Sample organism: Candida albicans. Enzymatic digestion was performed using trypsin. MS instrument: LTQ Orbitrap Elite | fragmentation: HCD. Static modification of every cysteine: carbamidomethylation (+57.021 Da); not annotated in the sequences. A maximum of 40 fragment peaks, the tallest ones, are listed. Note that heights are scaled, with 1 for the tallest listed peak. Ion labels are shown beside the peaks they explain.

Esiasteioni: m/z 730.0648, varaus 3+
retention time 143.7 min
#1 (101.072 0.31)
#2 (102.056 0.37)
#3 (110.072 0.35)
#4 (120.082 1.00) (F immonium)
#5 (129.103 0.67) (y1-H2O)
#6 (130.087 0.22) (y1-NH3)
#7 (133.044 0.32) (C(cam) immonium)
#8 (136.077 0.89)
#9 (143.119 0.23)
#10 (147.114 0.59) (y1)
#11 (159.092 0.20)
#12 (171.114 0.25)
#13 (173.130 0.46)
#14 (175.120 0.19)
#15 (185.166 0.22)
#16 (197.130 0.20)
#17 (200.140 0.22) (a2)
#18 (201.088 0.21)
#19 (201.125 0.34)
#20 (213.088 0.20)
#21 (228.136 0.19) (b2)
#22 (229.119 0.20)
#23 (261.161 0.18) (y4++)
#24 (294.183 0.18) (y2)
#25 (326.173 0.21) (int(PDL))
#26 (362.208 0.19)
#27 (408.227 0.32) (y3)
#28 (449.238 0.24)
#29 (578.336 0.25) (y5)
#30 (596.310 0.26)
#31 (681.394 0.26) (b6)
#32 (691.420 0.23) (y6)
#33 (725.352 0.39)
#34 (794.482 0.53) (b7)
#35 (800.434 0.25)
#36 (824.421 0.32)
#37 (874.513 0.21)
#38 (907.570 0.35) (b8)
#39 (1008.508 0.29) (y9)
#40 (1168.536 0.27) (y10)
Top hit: NLKPDLLLLCSDDLGINFK
P(correct): 0.99
Mods: only the fixed ones; Monoisotopic mass: 2187.1609 Da; From protein: Peroxisome assembly protein 22 (PEX22, Q59KM6); Measured neutral mass: 2187.173 Da